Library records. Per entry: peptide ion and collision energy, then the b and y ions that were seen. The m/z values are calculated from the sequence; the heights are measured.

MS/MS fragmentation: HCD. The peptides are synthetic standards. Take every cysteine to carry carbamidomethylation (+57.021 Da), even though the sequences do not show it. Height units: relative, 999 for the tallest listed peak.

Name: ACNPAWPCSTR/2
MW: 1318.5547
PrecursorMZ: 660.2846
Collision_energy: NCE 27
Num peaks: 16
175.119 40 y1
232.075 310 b2
346.118 120 b3
363.199 10 y3
443.171 40 b4
487.729 200 y8 2+
514.208 90 b5
523.229 30 y4
544.751 110 y9 2+
620.282 999 y5
624.766 10 y10 2+
700.287 140 b6
806.361 360 y6
877.398 100 y7
974.451 759 y8
1088.494 260 y9

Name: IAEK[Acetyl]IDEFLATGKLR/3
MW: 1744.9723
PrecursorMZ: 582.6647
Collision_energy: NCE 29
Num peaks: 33
175.119 60 y1
185.128 400 b2
237.163 10 y4 2+
287.687 70 y5 2+
288.203 50 y2
314.171 50 b3
323.206 100 y6 2+
379.748 70 y7 2+
416.298 30 y3
421.219 10 b7 2+
453.282 80 y8 2+
473.319 220 y4
484.277 160 b4
494.753 10 b8 2+
517.803 90 y9 2+
551.295 20 b9 2+
574.367 400 y5
575.317 470 y10 2+
597.361 40 b5
631.859 749 y11 2+
645.404 609 y6
712.388 30 b6
716.912 579 y12 2+
758.488 270 y7
781.433 889 y13 2+
816.951 999 y14 2+
841.430 100 b7
905.557 150 y8
988.499 120 b8
1034.599 90 y9
1101.583 10 b9
1149.626 260 y10
1262.710 150 y11

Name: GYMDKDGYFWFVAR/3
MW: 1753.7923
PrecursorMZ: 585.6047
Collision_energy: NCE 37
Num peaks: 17
175.119 270 y1
221.092 90 b2
246.156 170 y2
345.224 380 y3
352.133 20 b3
492.293 999 y4
595.254 30 b5
644.827 40 y10 2+
678.372 629 y5
710.281 90 b6
767.303 40 b7
825.441 190 y6
930.366 90 b8
988.504 40 y7
1045.525 130 y8
1077.435 40 b9
1160.552 130 y9

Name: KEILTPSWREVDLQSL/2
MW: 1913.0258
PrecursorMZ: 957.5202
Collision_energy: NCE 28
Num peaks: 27
132.102 30 y1
219.134 80 y2
258.145 180 b2
347.193 110 y3
371.229 410 b3
460.277 70 y4
484.313 350 b4
575.304 30 y5
585.361 729 b5
670.372 40 b11 2+
727.886 270 b12 2+
769.445 20 b7
784.428 190 b13 2+
848.457 709 b14 2+
891.973 380 b15 2+
893.473 50 y15 2+
955.525 40 b8
959.516 60 y8
1145.595 50 y9
1232.627 40 y10
1329.680 999 y11
1339.737 60 b11
1430.727 270 y12
1454.764 50 b12
1543.812 60 y13
1567.848 30 b13
1656.896 30 y14

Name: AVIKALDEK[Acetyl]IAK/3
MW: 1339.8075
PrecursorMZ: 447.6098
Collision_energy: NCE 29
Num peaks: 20
147.113 310 y1
171.113 579 b2
218.150 320 y2
284.197 130 b3
331.234 230 y3
412.292 30 b4
483.329 60 b5
501.340 260 y4
529.316 919 y9 2+
585.858 779 y10 2+
596.413 40 b6
630.382 290 y5
635.392 120 y11 2+
711.440 50 b7
745.409 320 y6
840.483 160 b8
858.493 280 y7
929.530 999 y8
1057.625 150 y9
1170.709 30 y10

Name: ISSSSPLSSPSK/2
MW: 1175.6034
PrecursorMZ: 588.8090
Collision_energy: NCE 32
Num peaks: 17
147.113 20 y1
201.123 210 b2
234.145 20 y2
288.155 30 b3
331.198 160 y3
358.203 70 y7 2+
375.187 10 b4
418.230 120 y4
462.219 30 b5
505.262 160 y5
559.272 20 b6
618.346 40 y6
715.398 999 y7
802.430 120 y8
889.463 100 y9
976.495 390 y10
1063.527 370 y11

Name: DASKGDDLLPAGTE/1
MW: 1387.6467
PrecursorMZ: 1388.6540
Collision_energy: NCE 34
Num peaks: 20
148.060 30 y1
187.071 50 b2
249.108 20 y2
274.103 40 b3
306.130 30 y3
377.167 20 y4
402.198 80 b4
459.220 120 b5
474.219 999 y5
574.247 440 b6
587.304 320 y6
689.274 569 b7
802.358 609 b8
915.442 859 b9
1012.495 30 b10
1083.532 100 b11
1115.558 40 y11
1140.553 40 b12
1202.590 20 y12
1241.601 30 b13

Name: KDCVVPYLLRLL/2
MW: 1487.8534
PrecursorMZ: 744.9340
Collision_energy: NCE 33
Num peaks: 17
244.129 160 b2
245.186 10 y2
401.287 40 y3
404.160 80 b3
444.289 10 y7 2+
503.228 170 b4
514.371 40 y4
602.297 220 b5
622.845 40 b10 2+
627.455 30 y5
679.387 20 b11 2+
790.519 40 y6
887.571 999 y7
986.640 250 y8
1085.708 70 y9
1245.739 90 y10
1360.766 70 y11

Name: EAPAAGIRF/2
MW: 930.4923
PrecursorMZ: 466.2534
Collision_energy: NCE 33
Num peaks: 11
166.086 150 y1
201.087 190 b2
317.687 10 y6 2+
322.187 40 y2
366.214 829 y7 2+
369.177 20 b4
435.271 20 y3
492.293 270 y4
563.330 939 y5
634.367 999 y6
731.420 909 y7

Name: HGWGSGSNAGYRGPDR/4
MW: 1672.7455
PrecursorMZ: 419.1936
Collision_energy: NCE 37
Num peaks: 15
175.119 999 y1
195.088 589 b2
381.167 110 b3
382.196 120 y6 2+
387.199 50 y3
410.707 609 y7 2+
438.188 340 b4
444.220 639 y4
446.225 539 y8 2+
503.247 490 y9 2+
525.220 50 b5
546.763 150 y10 2+
575.273 140 y11 2+
582.242 150 b6
647.300 40 y13 2+

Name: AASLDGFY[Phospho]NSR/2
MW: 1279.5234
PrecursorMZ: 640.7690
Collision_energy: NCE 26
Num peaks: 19
143.081 170 b2
175.119 40 y1
230.114 300 b3
262.151 40 y2
343.198 60 b4
376.194 70 y3
383.650 20 y5 2+
412.160 50 y6 2+
458.225 120 b5
469.674 160 y7 2+
526.216 180 y8 2+
569.732 230 y9 2+
605.250 40 y10 2+
619.224 270 y4
766.292 160 y5
823.313 849 y6
938.340 999 y7
1051.424 150 y8
1138.456 160 y9